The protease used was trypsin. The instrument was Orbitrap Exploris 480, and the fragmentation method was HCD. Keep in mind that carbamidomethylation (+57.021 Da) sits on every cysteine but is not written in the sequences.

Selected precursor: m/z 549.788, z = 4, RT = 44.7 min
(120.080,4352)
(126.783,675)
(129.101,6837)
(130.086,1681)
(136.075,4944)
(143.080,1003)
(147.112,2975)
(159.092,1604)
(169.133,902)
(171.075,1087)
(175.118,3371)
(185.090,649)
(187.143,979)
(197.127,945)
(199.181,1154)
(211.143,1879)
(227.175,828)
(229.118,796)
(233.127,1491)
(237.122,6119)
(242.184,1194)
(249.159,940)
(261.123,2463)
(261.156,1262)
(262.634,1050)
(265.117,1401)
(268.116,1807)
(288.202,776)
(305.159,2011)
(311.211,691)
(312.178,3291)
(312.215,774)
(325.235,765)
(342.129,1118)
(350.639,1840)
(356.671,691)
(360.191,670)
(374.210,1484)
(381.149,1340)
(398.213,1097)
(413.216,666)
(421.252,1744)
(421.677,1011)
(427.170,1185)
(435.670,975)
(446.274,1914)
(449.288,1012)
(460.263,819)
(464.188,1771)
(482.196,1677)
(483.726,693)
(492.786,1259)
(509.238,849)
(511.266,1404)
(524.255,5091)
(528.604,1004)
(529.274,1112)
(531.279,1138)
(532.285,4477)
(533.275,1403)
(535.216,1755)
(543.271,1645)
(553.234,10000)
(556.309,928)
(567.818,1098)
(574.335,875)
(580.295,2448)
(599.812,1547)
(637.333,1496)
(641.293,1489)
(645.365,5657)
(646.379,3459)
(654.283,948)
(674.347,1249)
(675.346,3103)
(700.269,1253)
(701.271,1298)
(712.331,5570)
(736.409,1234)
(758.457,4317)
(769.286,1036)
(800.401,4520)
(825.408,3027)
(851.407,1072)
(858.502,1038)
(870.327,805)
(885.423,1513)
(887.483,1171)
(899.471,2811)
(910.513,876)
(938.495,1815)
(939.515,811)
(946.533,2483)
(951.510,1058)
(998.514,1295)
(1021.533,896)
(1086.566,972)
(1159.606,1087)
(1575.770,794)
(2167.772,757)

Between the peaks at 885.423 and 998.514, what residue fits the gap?
Here the gap is 113.091, a match for leucine or isoleucine (L/I) with its residue mass of 113.084.

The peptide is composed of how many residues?
Residues: 18.

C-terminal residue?
Lysine, K.

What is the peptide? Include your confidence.
LKQEQEELLM[Oxidation]LLADQHNK
Confidence: very high, 99%

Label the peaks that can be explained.
129.101 = y1-H2O; 130.086 = y1-NH3; 147.112 = y1; 242.184 = b2; 261.156 = y2; 356.671 = y6(2+); 398.213 = y3; 413.216 = y7(2+); 509.238 = y4-NH3; 543.271 = y9(2+); 556.309 = b9(2+); 567.818 = y10-CH4SO(2+); 599.812 = y10(2+); 641.293 = y5; 712.331 = y6; 825.408 = y7; 885.423 = b7; 938.495 = y8; 998.514 = b8; 1021.533 = y9-CH4SO

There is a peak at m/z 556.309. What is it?
m/z 556.309 is assigned as b9(2+), that is, the first 9 residues (LKQEQEELL), charge 2+.

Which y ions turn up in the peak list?
y1, y2, y3, y5, y6, y7, y8, y9 and y10.

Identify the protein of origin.
Uso1_p115_head domain-containing protein (uso-1, G5EGG0), residues 903 to 920.